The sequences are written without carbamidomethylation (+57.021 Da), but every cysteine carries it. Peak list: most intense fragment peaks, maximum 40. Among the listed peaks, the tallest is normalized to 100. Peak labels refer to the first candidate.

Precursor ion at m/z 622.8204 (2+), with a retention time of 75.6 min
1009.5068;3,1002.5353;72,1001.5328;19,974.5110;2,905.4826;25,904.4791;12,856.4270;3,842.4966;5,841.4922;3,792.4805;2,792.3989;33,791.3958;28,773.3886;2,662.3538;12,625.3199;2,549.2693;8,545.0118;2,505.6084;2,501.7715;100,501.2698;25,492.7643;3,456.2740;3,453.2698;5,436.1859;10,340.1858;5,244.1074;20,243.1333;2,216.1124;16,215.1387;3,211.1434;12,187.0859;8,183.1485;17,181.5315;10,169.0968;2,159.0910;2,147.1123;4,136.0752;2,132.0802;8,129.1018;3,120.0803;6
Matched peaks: 147.1123 is y1 | 436.1859 is y3 | 549.2693 is y4 | 662.3538 is y5 | 791.3958 is y6 | 904.4791 is y7 | 1001.5328 is y8 | 501.2698 is y8(2+) | 244.1074 is b2 | 129.1018 is y1-H2O | 773.3886 is y6-H2O | 216.1124 is a2 | 340.1858 is internal PLE | 453.2698 is internal PLEL | 159.0910 is imm W
First choice: GWPLELICEK
Est. probability: 0.50
Alternatives: GWPLELLCEK (confidence 0.50)
These differ only by I and L, which have the same mass.
Precursor neutral mass: 1243.626 Da

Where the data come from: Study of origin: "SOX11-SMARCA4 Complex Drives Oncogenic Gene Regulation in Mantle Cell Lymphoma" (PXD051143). The biological material was derived from Homo sapiens. Sample conditions: strain: JVM2; material: nuclear protein extract; genotype: BioID2-SOX11 fusion; treatment: doxycycline 0.1 ug/mL and biotin 50 uM; time: 24 h; extract: streptavidin pull-down of biotinylated proteins. Digestion protease: trypsin. For these measurements the instrument was Orbitrap Fusion Lumos and fragmentation was done by HCD.